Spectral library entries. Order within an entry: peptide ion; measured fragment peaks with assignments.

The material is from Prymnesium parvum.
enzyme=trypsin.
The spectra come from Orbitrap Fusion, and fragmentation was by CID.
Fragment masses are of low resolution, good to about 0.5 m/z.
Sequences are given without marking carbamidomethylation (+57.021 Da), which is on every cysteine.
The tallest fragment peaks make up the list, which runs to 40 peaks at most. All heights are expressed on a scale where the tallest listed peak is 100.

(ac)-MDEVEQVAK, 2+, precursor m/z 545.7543
197.23	22	?
218.13	14	y2
245.12	14	?
246.15	14	?
310.25	22	?
402.27	26	?
418.11	17	b3
445.30	18	y4
447.24	23	?
447.74	12	?
448.34	33	?
459.27	42	y8^2
460.68	45	?
470.30	37	?
491.25	16	?
495.77	63	?
496.27	18	?
513.30	13	?
517.19	47	b4
520.80	16	?
524.25	15	?
533.97	15	?
536.27	22	?
536.86	50	precursor-H2O^2
539.55	67	?
574.34	51	y5
594.27	15	?
595.30	23	?
620.39	30	?
646.22	15	b5
673.40	25	y6
688.44	22	?
715.39	30	?
779.37	46	?
780.41	100	?
781.34	29	?
873.32	32	b7
893.48	26	?
917.41	28	y8
944.43	48	b8
P(correct): 99%

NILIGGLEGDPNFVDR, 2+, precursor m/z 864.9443
290.16	9	y2
341.24	40	b3
342.16	8	?
454.25	18	b4
455.30	11	?
664.51	13	b7-NH3
681.50	14	b7
747.44	70	y6
748.43	61	?
751.77	36	y14^2
752.56	16	?
793.42	17	b8-NH3
794.39	16	?
810.48	32	b8
811.51	23	?
841.43	9	?
842.22	12	?
847.42	14	?
847.88	10	?
919.44	33	y8
920.48	47	?
921.48	12	?
921.99	15	?
978.47	11	?
982.53	18	b10
983.55	36	?
984.04	8	?
1048.61	21	y9
1049.56	43	?
1120.31	9	?
1183.64	18	?
1218.58	13	y11
1219.48	23	?
1219.90	10	?
1275.63	36	y12
1276.65	100	?
1277.66	35	?
1388.70	8	y13
1389.71	23	?
1440.73	13	?
P(correct): 99%

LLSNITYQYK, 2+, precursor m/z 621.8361
199.23	19	a2
227.21	15	b2
228.16	7	?
284.22	6	?
285.17	5	?
310.23	10	y2
311.29	6	?
315.21	5	?
428.30	8	b4
438.13	6	y3
439.18	5	?
465.21	5	y7^2
508.86	7	y8^2
509.29	7	?
513.28	6	a5
524.24	11	b5-NH3
525.21	7	?
541.37	19	b5
542.34	19	?
543.07	5	?
543.72	5	?
601.32	15	y4
602.40	17	?
604.08	5	?
604.48	11	?
605.34	25	?
613.31	57	?
613.77	41	precursor-NH3^2
614.32	8	?
702.37	43	y5
703.39	58	?
704.32	13	?
749.88	8	?
760.46	5	?
816.53	14	?
930.44	9	?
1016.51	21	y8
1017.53	100	?
1018.49	30	?
1097.66	7	?
P(correct): 99%

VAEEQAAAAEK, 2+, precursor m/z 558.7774
171.13	8	b2
175.13	20	?
246.14	8	?
260.18	7	?
272.17	13	a3
276.23	11	y2
288.18	48	?
300.09	14	b3
314.05	10	?
331.12	12	?
347.18	25	y3
385.17	7	?
413.26	9	?
416.31	51	?
418.26	33	y4
429.16	16	b4
489.30	23	y5
509.69	9	y10^2
512.17	8	?
514.19	7	?
515.00	8	?
524.23	16	?
531.33	43	?
541.24	100	?
542.20	27	?
542.83	8	?
549.79	18	precursor-H2O^2
550.29	56	?
550.70	11	?
553.17	7	?
628.27	11	b6
688.33	18	y7
689.29	9	y7 13C
699.24	15	b7
745.57	11	?
817.39	20	y8
818.47	11	y8 13C
946.44	38	y9
947.45	16	y9 13C
970.57	7	b10
P(correct): 99%

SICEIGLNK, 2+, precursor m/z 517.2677
159.12	4	?
173.21	29	a2
175.17	6	?
201.08	18	b2
241.17	11	?
254.16	4	?
258.20	29	?
261.15	8	y2
286.18	21	?
288.22	5	?
361.18	11	b3
374.40	7	y3
387.18	4	?
416.91	5	?
417.27	54	y7^2
431.23	22	y4
439.20	6	?
464.61	19	?
490.28	11	b4
493.60	4	?
499.25	6	?
499.82	5	?
505.38	8	?
507.81	24	?
508.27	31	precursor-H2O^2
508.80	21	?
511.13	22	?
544.39	10	y5
575.72	23	?
585.28	6	b5-H2O
603.36	13	b5
631.26	5	?
639.81	19	?
661.29	5	?
673.43	23	y6
696.36	17	?
744.88	4	?
748.39	69	?
773.37	9	b7
833.49	100	y7
P(correct): 99%